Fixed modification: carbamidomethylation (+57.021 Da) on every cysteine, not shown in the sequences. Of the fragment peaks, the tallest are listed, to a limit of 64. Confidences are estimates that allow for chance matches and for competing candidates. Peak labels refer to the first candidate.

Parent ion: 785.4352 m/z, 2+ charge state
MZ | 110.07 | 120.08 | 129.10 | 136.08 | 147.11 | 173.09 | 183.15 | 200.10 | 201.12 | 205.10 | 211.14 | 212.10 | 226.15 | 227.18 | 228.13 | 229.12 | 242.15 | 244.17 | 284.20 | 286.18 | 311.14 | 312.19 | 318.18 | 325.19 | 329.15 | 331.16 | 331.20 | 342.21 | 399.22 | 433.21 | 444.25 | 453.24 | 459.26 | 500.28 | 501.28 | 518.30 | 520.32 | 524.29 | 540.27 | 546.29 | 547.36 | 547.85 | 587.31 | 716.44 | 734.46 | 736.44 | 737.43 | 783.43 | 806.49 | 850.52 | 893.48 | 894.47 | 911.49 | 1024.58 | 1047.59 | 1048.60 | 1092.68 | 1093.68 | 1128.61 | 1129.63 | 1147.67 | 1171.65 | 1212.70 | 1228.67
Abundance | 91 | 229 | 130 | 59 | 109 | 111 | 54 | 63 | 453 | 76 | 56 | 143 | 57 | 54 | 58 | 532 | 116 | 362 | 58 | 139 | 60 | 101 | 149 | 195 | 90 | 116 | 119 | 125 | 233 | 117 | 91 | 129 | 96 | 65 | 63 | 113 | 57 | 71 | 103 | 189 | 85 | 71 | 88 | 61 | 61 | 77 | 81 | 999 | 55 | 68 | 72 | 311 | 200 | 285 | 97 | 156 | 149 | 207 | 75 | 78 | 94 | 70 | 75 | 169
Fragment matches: 147.11 y1, 244.17 y2, 331.20 y3, 459.26 y4, 587.31 y5, 783.43 y7, 911.49 y8, 1024.58 y9, 1171.65 y10, 1228.67 y11, 229.12 b2, 342.21 b3, 399.22 b4, 546.29 b5, 129.10 y1-H2O, 226.15 y2-H2O, 893.48 y8-H2O, 894.47 y8-NH3, 201.12 a2, 518.30 a5, 205.10 internal-GF, 228.13 internal-VQ, 242.15 internal-LQ, 284.20 internal-LLG, 318.18 internal-LGF, 325.19 internal-QPV, 453.24 internal-QPVQ, 540.27 internal-PVQQS, 120.08 imm. F
Interpretation: DLLGFLQPVQQSPK 99%
Mods: none; Molecular formula: C72H116N18O21; Theoretical neutral mass: 1568.8562 Da; Intensity explained: 65%; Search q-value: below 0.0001; Measured neutral mass: 1568.856 Da; Residues whose order the peaks leave open: D1-L2, P8-V9
Probably mixed in: LLHGVTIAQGGVLPNIQAVLLPK [z=3] - 227.18 b2, 520.32 b5, 734.46 b7, 1047.59 b11, 1092.68 y10

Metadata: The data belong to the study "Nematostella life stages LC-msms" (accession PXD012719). Sample source (organism): Nematostella vectensis. The protease here was trypsin. Instrument and fragmentation method: Q Exactive, HCD.